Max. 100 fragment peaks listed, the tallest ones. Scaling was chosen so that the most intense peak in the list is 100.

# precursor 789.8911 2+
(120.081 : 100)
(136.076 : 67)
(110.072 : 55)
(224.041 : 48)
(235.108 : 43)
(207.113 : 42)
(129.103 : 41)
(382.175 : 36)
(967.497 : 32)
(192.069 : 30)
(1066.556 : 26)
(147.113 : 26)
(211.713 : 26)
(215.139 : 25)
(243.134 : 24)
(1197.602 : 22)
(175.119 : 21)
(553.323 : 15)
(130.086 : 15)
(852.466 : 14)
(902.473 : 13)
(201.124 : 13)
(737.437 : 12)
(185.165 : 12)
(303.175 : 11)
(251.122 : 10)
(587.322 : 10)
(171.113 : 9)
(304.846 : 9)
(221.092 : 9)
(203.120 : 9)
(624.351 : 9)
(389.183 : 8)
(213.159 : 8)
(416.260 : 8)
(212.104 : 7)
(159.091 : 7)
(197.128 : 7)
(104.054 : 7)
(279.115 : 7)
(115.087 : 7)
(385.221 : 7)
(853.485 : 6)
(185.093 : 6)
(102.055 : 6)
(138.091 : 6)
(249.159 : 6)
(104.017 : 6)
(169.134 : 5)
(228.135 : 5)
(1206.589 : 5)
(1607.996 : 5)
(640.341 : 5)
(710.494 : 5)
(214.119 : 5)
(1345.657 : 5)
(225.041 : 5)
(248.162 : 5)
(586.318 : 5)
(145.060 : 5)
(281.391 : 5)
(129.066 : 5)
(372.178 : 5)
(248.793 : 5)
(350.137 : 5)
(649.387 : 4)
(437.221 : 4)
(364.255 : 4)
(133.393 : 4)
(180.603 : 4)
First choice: AYFMVDDLAHLQR
Match confidence: very strong
Lower-ranked matches: none
Modifications: none; Calculated monoisotopic mass: 1577.7660 Da; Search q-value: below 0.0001; Protein match: Protein DegV (degV, P32436); Organism: Bacillus subtilis; Measured neutral mass: 1577.768 Da; Order not fixed by the main ion series: A1-Y2
Ions assigned:
- immonium F, 120.081
- immonium Y, 136.076
- immonium H, 110.072
- b2, 235.108
- a2, 207.113
- b3, 382.175
- y8, 967.497
- y9, 1066.556
- y10, 1197.602
- y1, 175.119
- y4, 553.323
- y7, 852.466
- y6, 737.437
- y2, 303.175
- int FM-CO, 251.122
- y5, 624.351
- y3, 416.260
- immonium M, 104.054
- int FM, 279.115

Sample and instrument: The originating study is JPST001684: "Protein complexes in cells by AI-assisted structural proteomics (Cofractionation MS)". The sample comes from Bacillus subtilis subsp. subtilis str. 168. The enzyme used for digestion was trypsin. The mass spectrometer used for acquisition was Q Exactive.